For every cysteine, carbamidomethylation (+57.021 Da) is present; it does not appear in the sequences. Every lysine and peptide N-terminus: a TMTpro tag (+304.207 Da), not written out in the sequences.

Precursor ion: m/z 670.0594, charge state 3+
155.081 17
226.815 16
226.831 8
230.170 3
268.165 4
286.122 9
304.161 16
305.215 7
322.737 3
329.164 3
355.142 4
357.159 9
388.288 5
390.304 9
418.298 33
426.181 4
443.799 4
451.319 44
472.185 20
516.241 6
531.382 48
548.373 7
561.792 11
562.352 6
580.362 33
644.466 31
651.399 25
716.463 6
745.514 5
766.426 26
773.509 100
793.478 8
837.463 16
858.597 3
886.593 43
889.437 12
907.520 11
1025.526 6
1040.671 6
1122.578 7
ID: ILIQ[Deamidated]LPGMADAEK, 99%
Source protein: Protein translocase subunit SecD (secD, Q6MKZ2) | Position in protein: 179-191 | Protein's organism: Bdellovibrio bacteriovorus | Measured neutral mass: 2007.156 Da
Peak annotations: b4 = 773.509, b2 = 531.382, y1 = 451.319, b5 = 886.593, y2 = 580.362, b1 = 418.298, b3 = 644.466, y4 = 766.426, y3 = 651.399, int(PGMAD) = 472.185, int(PG) = 155.081, y5 = 837.463, y8(2+) = 561.792, a1 = 390.304, int(PGMA) = 357.159, int(PGM) = 286.122, y8 = 1122.578, cleaved tag = 305.215, y7 = 1025.526, y2-18 = 562.352, b7 = 1040.671, a4 = 745.514, int(LPG) = 268.165, a5 = 858.597

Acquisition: Digestion of the proteins employed trypsin. The mass spectrometer used for acquisition was Orbitrap Fusion Lumos.